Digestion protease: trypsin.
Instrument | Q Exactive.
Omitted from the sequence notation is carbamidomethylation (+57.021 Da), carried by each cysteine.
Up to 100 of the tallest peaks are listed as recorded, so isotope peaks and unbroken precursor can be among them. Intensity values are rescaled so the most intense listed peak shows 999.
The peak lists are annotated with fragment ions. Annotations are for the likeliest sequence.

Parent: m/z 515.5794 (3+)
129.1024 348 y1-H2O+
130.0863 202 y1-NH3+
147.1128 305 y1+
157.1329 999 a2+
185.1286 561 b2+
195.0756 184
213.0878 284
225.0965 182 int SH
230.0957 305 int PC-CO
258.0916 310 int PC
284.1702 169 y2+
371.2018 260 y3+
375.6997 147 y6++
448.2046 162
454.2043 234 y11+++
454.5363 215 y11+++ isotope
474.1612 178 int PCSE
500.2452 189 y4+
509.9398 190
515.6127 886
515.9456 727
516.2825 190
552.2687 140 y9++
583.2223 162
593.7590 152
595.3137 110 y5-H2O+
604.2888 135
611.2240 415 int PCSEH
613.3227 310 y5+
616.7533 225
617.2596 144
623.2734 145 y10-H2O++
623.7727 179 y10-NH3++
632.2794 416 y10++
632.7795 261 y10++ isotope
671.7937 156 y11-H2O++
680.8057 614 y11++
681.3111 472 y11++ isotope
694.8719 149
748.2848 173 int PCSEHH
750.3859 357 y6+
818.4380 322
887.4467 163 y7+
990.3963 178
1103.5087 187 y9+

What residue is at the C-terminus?
Lysine, written K.

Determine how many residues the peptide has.
It has 13 residues.

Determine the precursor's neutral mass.
Result 1543.716 Da; calc: (m/z − 1.00728) × 3.

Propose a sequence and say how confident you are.
IAPCSEHHLESHK (confidence 0.99)